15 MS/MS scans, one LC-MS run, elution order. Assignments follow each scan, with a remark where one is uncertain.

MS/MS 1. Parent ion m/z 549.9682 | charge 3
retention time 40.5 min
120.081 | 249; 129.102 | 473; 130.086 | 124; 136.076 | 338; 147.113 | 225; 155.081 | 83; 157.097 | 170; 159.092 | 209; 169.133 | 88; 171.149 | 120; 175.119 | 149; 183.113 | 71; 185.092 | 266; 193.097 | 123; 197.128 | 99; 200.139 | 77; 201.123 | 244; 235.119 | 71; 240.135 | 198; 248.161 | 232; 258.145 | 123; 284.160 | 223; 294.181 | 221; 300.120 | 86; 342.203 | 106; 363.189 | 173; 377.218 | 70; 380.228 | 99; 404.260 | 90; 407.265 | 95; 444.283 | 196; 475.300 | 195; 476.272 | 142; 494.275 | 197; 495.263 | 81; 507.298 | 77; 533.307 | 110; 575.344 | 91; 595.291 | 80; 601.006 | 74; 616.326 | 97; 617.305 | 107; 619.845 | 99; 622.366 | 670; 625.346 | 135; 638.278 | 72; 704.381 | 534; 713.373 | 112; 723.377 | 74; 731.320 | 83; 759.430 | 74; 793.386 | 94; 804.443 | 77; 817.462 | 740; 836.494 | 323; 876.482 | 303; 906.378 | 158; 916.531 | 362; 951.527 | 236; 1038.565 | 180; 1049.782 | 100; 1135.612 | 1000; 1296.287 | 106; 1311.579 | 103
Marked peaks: 1135.61 is y10 | 622.37 is y5 | 836.49 is y7 | 120.08 is immonium F | 951.53 is y8 | 494.28 is b5-H2O | 475.30 is y4 | 1038.57 is y9 | 175.12 is y1 | 476.27 is y8 2+ | 380.23 is b4-H2O | 616.33 is y11-H2O 2+ | 793.39 is b8-H2O | 404.26 is y3 | 300.12 is PSD internal | 495.26 is b5-NH3
Possible sequences:
1) QAVVNPSDTLFATKR via the M+1 peak (high)

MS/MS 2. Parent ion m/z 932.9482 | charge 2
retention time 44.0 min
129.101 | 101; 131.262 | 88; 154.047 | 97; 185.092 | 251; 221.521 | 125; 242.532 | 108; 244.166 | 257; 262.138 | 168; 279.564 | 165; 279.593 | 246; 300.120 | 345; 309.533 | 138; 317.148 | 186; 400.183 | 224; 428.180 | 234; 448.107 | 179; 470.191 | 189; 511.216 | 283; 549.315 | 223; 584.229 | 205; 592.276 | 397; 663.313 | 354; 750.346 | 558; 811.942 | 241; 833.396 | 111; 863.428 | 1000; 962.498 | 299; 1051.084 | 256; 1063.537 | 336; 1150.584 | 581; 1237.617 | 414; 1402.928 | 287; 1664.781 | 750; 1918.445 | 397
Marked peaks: 863.43 is y7 | 1664.78 is y15 | 1150.58 is y10 | 750.35 is y6 | 1237.62 is y11 | 592.28 is y4 | 663.31 is y5 | 300.12 is PSD internal | 1063.54 is y9 | 962.50 is y8 | 185.09 is SP internal | 428.18 is PSDQ internal | 129.10 is y1-H2O
Possible sequences:
1) ISPSDQSSTVISASWD[+57.0215]K (low)

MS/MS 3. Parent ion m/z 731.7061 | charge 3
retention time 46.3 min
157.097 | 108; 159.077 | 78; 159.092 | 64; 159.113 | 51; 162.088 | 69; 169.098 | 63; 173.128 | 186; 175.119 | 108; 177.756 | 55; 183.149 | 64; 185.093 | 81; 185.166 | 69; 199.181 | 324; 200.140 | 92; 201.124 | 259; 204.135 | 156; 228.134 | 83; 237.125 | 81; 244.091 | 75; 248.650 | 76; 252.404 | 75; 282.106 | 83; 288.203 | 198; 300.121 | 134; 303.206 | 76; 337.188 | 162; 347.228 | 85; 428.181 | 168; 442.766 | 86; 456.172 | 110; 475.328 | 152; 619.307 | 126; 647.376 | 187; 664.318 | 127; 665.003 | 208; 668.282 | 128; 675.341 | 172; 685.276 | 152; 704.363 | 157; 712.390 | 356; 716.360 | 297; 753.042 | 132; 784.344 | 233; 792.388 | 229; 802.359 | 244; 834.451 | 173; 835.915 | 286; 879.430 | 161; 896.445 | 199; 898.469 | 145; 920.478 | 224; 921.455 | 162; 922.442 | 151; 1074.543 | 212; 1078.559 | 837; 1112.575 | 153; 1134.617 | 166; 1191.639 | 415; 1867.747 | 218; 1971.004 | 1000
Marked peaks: 1078.56 is y9 | 1191.64 is y10 | 201.12 is b2 | 802.36 is b8 | 784.34 is b8-H2O | 920.48 is y7 | 665.00 is y18 3+ | 896.45 is y16-NH3 2+ | 647.38 is y5 | 173.13 is a2 | 428.18 is PSDQ internal | 475.33 is y4 | 300.12 is PSD internal | 347.23 is y3 | 159.09 is immonium W
Possible sequences:
1) ISPSDQSSTVISASWD[+57.0215]KTVK (very low)

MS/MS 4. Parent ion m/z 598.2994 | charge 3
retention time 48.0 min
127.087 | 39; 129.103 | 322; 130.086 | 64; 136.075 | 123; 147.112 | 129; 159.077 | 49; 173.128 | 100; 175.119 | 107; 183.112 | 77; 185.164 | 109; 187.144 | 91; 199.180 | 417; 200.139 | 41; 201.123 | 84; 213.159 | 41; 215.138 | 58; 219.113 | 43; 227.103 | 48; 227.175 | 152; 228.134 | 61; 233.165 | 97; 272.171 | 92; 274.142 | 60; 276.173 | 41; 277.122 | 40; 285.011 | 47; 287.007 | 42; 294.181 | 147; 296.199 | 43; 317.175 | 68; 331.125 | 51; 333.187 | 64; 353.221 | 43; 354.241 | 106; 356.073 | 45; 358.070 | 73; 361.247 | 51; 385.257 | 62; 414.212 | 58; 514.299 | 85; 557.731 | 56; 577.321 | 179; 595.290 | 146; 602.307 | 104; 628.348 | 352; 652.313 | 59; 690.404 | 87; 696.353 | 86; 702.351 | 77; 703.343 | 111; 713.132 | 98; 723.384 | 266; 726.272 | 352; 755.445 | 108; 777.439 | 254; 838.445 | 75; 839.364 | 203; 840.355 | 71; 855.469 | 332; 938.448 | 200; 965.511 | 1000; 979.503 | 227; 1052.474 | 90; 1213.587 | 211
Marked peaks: 628.35 is y5 | 726.27 is b6 | 855.47 is y7 | 839.36 is b7 | 175.12 is y1 | 272.17 is y2 | 1052.47 is b9 | 514.30 is y4 | 838.45 is y7-NH3 | 385.26 is y3 | 159.08 is b2
Possible sequences:
1) SAH[+57.0215]EEDLVNLNELPR (very low)
2) SAHEED[+57.0215]LVNLNELPR (very low)
3) SAHE[+57.0215]EDLVNLNELPR (very low)
4) SAHEE[+57.0215]DLVNLNELPR (very low)
Positional isomers that this scan does not fully resolve.

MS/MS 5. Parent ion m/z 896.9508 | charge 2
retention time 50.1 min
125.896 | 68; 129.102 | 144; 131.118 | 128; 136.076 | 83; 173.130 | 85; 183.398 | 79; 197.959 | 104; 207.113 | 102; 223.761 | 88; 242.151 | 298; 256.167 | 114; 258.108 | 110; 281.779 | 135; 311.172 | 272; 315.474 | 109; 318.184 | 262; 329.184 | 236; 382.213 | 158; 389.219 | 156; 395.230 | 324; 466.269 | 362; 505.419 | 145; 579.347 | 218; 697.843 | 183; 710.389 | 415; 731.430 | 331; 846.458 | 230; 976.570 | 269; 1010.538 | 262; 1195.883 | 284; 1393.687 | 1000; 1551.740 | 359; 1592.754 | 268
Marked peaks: 1393.69 is y13 | 1551.74 is y15 | 731.43 is y7 | 242.15 is b2 | 311.17 is b3-H2O | 329.18 is b3 | 846.46 is y8 | 382.21 is b4-H2O | 129.10 is y1-H2O | 136.08 is immonium Y
Possible sequences:
1) LQSAPEGTYN[+0.9840]GSLDVIK (fairly high)

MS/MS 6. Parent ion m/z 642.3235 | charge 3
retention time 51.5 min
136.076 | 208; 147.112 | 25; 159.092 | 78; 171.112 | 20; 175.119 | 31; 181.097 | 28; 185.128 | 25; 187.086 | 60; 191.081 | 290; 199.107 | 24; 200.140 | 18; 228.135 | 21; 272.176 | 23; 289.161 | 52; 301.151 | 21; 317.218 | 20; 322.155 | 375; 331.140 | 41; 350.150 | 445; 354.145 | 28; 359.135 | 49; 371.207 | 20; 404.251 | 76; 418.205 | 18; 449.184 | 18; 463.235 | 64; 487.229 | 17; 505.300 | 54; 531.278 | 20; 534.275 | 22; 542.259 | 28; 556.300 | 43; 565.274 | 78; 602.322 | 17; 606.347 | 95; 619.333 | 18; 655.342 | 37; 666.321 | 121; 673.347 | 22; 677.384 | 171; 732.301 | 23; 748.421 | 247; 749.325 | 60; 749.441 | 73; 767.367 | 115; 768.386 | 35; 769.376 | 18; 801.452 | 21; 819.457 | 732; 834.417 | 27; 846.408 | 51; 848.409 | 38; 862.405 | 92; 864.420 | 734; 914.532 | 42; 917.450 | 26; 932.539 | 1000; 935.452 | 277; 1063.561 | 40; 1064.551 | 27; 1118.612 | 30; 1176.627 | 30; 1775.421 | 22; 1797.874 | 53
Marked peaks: 864.42 is y7 | 935.45 is y8 | 666.32 is y5 | 767.37 is y6 | 862.41 is b6 | 565.27 is y4 | 159.09 is immonium W | 749.33 is b5 | 289.16 is y2 | 846.41 is y7-H2O | 1063.56 is y9 | 175.12 is y1 | 1176.63 is y10 | 834.42 is a6 | 917.45 is y8-H2O | 732.30 is b5-NH3 | 301.15 is b2 | 531.28 is b8 2+ | 418.21 is y3 | 449.18 is DWF internal | 487.23 is b3
Possible sequences:
1) [+57.0215]-KDWFDIKAPTTFENR (very low)
2) KD[+57.0215]WFDIKAPTTFENR (very low)
3) K[+57.0215]DWFDIKAPTTFENR (very low)
Positional isomers that this scan does not fully resolve.

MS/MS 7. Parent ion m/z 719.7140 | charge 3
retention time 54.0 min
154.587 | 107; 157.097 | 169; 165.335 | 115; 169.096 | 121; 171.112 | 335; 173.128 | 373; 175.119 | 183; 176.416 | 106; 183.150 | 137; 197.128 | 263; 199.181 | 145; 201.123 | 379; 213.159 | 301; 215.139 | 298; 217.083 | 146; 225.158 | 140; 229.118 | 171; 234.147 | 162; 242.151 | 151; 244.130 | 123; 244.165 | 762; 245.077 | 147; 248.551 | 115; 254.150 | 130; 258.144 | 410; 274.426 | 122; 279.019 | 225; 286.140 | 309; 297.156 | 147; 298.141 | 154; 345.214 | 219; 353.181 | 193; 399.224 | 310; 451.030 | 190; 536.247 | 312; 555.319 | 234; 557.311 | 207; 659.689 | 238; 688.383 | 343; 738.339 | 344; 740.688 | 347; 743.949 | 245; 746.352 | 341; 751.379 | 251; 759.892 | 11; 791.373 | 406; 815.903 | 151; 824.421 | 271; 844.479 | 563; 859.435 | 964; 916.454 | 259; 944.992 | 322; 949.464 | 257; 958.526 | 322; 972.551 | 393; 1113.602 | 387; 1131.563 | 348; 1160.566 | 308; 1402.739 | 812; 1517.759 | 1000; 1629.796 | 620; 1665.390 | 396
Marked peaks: 1517.76 is y14 | 1402.74 is y13 | 244.17 is y2 | 844.48 is y8 | 258.14 is GVT internal | 688.38 is y6 | 171.11 is b2 | 399.22 is b4 | 286.14 is GVE internal | 824.42 is b8-H2O | 345.21 is y3 | 229.12 is y4-NH3 2+
Possible sequences:
1) IGVEIQN[+0.9840]SLDDKGVTLETPK (medium)

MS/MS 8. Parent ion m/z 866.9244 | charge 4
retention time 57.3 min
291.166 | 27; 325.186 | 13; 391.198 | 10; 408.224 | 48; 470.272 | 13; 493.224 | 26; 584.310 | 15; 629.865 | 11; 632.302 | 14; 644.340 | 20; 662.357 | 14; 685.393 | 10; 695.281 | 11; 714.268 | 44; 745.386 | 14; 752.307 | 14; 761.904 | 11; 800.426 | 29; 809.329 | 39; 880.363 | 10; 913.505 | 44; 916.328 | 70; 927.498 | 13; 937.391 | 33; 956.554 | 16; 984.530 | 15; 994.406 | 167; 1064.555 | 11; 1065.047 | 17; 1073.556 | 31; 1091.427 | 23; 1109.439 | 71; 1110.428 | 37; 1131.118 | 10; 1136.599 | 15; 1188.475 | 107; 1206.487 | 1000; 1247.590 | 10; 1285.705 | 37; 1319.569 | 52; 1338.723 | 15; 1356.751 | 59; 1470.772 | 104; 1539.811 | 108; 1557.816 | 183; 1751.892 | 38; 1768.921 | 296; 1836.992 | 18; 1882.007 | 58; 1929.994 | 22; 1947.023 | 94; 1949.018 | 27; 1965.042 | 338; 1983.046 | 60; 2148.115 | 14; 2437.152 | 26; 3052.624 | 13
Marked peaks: 1206.49 is y14 | 1965.04 is b19-H2O | 1768.92 is b17 | 1557.82 is b15 | 994.41 is y12 | 1539.81 is b15-H2O | 1188.48 is y14-H2O | 1470.77 is b14 | 1109.44 is y13 | 1983.05 is b19 | 1356.75 is b13 | 1882.01 is b18 | 1319.57 is y15 | 913.51 is b8 | 809.33 is y9 | 1751.89 is b17-NH3 | 1285.71 is b12 | 937.39 is y11 | 1073.56 is b20 2+ | 800.43 is b7 | 291.17 is y3 | 493.22 is y5 | 1091.43 is y13-H2O | 1065.05 is b20-NH3 2+ | 956.55 is a9 | 984.53 is b9 | 1338.72 is b13-H2O | 752.31 is y8 | 470.27 is b4 | 325.19 is PNI internal | 1064.56 is b20-H2O 2+ | 695.28 is y7 | 880.36 is y10 | 685.39 is b6
Possible sequences:
1) RLEASKDIASTLANSPNITYLPN[+0.9840]GGAGGSDSDGSK (fairly high)

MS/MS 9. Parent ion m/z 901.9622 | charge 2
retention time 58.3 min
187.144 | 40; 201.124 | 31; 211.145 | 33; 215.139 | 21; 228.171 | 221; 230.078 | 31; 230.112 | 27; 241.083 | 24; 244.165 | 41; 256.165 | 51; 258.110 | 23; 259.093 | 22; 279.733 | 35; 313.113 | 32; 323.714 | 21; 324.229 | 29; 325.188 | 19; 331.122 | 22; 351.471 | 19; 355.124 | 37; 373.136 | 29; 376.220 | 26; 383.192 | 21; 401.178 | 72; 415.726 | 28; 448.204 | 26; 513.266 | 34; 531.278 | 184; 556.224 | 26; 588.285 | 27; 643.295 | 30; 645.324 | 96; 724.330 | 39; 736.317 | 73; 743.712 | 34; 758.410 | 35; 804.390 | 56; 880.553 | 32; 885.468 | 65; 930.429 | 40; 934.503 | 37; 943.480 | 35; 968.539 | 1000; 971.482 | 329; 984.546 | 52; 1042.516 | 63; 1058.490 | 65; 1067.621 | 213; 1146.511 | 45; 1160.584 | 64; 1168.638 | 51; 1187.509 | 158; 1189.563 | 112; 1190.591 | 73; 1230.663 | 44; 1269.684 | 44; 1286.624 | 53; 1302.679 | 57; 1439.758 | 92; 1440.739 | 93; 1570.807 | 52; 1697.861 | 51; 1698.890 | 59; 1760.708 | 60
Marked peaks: 968.54 is y8 | 1067.62 is y9 | 531.28 is y4 | 645.32 is y5 | 736.32 is b6 | 1698.89 is y14-NH3 | 1697.86 is y14-H2O | 1230.66 is y10 | 355.12 is EEN-H2O internal | 758.41 is y6 | 513.27 is y4-H2O | 201.12 is b2 | 324.23 is PLI internal | 373.14 is EEN internal | 556.22 is b5-NH3 | 325.19 is INP internal
Possible sequences:
1) SLEENYVPLINPTE[+57.0215]K (medium)

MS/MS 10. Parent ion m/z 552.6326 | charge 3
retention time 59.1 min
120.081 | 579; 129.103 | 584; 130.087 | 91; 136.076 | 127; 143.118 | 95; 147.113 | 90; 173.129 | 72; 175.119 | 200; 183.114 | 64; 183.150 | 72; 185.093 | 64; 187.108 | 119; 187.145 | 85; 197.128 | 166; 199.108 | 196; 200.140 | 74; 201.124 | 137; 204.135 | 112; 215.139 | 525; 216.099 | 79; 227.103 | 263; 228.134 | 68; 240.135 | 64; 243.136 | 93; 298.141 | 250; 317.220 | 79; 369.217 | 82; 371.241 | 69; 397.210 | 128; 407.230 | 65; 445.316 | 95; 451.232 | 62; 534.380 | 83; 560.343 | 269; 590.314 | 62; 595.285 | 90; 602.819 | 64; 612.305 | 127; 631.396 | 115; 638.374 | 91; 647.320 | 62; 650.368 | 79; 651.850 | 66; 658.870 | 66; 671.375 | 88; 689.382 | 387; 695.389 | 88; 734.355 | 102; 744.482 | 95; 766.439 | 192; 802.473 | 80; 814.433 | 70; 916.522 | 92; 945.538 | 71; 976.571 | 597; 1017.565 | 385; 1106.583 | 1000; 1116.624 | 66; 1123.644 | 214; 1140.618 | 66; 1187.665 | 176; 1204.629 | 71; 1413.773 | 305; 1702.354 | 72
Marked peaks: 129.10 is y1-H2O | 215.14 is a2 | 689.38 is y5 | 1017.57 is y8 | 1413.77 is y12 | 560.34 is y4 | 298.14 is PEA internal | 1187.67 is y10 | 397.21 is PEAV internal | 612.31 is PEAVTN internal | 445.32 is y3 | 243.14 is b2 | 916.52 is y7 | 130.09 is y1-NH3 | 147.11 is y1 | 671.38 is y5-H2O | 802.47 is y6 | 1116.62 is y9 | 658.87 is y11 2+
Possible sequences:
1) ELPEAVTNLEDK[+57.0215]LK (low)
2) ELPEAVTNLEDKLK[+57.0215] (very low)
Positional isomers that this scan does not fully resolve.

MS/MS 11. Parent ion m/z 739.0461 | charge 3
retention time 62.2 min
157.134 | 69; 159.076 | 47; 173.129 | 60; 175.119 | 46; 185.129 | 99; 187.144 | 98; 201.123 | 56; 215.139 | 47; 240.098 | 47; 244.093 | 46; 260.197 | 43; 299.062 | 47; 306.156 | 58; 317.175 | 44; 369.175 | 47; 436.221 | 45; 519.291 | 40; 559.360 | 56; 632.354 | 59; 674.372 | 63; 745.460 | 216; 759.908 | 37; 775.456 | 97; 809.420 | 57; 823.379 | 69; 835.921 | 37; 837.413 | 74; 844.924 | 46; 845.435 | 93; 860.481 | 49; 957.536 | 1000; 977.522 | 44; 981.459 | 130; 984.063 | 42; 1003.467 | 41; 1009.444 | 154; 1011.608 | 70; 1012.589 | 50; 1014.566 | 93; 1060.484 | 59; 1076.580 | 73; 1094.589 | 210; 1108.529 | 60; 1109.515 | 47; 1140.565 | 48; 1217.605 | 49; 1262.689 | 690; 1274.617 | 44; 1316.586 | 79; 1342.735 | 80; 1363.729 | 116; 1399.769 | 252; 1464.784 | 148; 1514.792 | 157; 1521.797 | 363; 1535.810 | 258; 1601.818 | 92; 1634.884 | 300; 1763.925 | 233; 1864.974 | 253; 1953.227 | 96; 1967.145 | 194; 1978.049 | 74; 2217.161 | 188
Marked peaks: 1399.77 is y13 | 1514.79 is y14 | 185.13 is b2 | 187.14 is y3 2+ | 775.46 is y7 | 1601.82 is y15 | 1342.74 is y12 | 157.13 is a2 | 844.92 is y16 2+ | 260.20 is y2 | 835.92 is y16-H2O 2+
Possible sequences:
1) LAENVSSN[+0.9840]GPSFHVSSIDLLK (fairly high)

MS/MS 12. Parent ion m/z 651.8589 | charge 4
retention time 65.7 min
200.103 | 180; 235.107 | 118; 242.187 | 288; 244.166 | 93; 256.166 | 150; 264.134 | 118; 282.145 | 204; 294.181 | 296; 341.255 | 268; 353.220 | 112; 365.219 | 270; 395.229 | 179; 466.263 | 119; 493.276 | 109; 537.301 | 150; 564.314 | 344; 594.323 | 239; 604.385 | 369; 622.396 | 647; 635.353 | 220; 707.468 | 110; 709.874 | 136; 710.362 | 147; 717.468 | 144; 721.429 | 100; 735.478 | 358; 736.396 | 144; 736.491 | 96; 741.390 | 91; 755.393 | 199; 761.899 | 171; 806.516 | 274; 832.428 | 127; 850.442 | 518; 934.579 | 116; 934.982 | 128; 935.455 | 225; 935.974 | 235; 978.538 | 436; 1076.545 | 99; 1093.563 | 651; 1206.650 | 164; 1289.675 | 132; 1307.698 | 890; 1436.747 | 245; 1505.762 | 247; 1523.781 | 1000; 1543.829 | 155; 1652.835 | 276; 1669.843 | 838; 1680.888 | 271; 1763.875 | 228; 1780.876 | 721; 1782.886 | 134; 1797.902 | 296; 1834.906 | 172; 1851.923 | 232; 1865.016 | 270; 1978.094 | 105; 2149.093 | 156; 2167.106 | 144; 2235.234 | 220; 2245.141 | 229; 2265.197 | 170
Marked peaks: 1307.70 is y12 | 1669.84 is y15 | 1780.88 is y16-NH3 | 1093.56 is y10 | 622.40 is b6 | 850.44 is y8 | 978.54 is y9 | 604.39 is b6-H2O | 735.48 is b7 | 564.31 is y5 | 294.18 is y2 | 1797.90 is y16 | 242.19 is b2 | 1652.84 is y15-NH3 | 806.52 is b8 | 365.22 is y3 | 341.26 is b3 | 1505.76 is y14-NH3 | 594.32 is PPSIAQ internal | 1851.92 is y17-NH3 | 635.35 is y6 | 282.15 is PPS internal | 200.10 is AQ internal | 395.23 is PPSI internal | 761.90 is y14 2+ | 1206.65 is y11 | 2149.09 is y20-NH3 | 736.40 is y7 | 717.47 is b7-H2O | 709.87 is y13-NH3 2+ | 934.98 is y17 2+ | 832.43 is y8-H2O | 235.11 is FS internal | 264.13 is PPS-H2O internal | 934.58 is b9 | 493.28 is y4 | 1076.55 is y10-NH3
Possible sequences:
1) LKVPPSIAQFSQTLDKNTAAQAFK via the M+1 peak (fairly high)

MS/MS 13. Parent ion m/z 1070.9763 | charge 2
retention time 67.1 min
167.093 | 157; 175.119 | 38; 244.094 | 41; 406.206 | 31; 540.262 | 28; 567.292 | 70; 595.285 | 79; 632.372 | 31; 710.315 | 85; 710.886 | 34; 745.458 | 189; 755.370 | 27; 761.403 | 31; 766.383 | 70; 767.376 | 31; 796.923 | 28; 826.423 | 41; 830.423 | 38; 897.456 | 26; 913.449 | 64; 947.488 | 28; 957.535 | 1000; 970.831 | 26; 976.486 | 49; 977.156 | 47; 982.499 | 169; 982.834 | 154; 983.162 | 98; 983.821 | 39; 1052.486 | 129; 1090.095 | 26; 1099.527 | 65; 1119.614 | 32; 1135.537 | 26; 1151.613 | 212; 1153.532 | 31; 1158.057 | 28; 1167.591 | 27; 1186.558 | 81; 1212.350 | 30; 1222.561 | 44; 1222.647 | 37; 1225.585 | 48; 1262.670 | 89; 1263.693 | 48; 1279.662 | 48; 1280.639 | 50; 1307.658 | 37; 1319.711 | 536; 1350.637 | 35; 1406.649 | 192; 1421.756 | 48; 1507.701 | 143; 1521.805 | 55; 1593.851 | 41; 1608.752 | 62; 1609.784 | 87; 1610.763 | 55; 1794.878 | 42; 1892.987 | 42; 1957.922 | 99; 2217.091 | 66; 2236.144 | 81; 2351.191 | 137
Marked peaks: 1406.65 is y13 | 1507.70 is y14 | 1186.56 is y11 | 766.38 is y8 | 1099.53 is y10 | 913.45 is y9 | 1608.75 is y15 | 244.09 is b2 | 175.12 is y1
Possible sequences:
1) NEESATTGYSWFGSGATAFR via the M+2 peak (fairly high)

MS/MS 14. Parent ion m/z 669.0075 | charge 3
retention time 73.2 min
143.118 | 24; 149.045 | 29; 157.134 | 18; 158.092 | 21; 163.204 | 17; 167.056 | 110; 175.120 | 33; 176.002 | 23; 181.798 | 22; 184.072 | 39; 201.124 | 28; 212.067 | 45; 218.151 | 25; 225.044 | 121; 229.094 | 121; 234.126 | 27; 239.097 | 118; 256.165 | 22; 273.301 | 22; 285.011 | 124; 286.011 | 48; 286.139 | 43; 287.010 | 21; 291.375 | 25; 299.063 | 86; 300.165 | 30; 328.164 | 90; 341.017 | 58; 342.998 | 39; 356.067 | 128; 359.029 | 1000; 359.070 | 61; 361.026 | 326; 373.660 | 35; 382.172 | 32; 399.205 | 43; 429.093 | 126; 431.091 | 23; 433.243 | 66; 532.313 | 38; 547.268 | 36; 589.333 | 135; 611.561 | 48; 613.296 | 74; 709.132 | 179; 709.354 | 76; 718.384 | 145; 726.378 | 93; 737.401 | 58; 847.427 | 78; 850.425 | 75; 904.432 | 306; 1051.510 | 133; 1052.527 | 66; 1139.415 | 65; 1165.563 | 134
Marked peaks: 904.43 is y9 | 718.38 is y7 | 589.33 is y6 | 1165.56 is y11 | 1051.51 is y10 | 229.09 is b2 | 726.38 is b7 | 328.16 is b3 | 847.43 is y8 | 709.35 is b7-NH3 | 613.30 is b6 | 433.24 is y4 | 212.07 is b2-NH3 | 286.14 is AVD internal | 399.21 is b4 | 532.31 is y5 | 382.17 is b4-NH3 | 300.17 is a3 | 201.12 is y2-NH3 | 218.15 is y2
Possible sequences:
1) NNVAVDIINFGEEGVNTAK via the M+1 peak (high)

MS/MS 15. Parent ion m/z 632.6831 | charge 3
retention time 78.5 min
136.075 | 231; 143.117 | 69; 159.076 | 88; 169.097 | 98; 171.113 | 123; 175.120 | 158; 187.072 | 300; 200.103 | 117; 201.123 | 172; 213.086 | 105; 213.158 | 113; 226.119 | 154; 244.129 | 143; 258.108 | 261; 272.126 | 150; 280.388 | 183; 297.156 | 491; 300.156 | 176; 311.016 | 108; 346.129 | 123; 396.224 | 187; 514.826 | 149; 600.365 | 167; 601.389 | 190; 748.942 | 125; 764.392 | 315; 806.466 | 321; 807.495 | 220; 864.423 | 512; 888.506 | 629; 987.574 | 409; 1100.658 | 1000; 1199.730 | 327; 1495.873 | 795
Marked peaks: 1100.66 is y9 | 1495.87 is y13 | 888.51 is y7 | 297.16 is PAQ internal | 987.57 is y8 | 1199.73 is y10 | 396.22 is PAQV internal | 600.37 is y10 2+ | 272.13 is b3 | 244.13 is a3 | 200.10 is AQ internal | 213.16 is VL internal | 169.10 is PA internal
Possible sequences:
1) N[+0.9840]GVEPAQVLVSWAIQRK (fairly high)

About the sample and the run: The sample under study is from Candida albicans. Experimental condition: strain: T0; genotype: wild type; material: cells; medium: YPD; time: exponential phase (OD 1.0-1.5). Digested with trypsin. The instrument in this experiment was Q Exactive.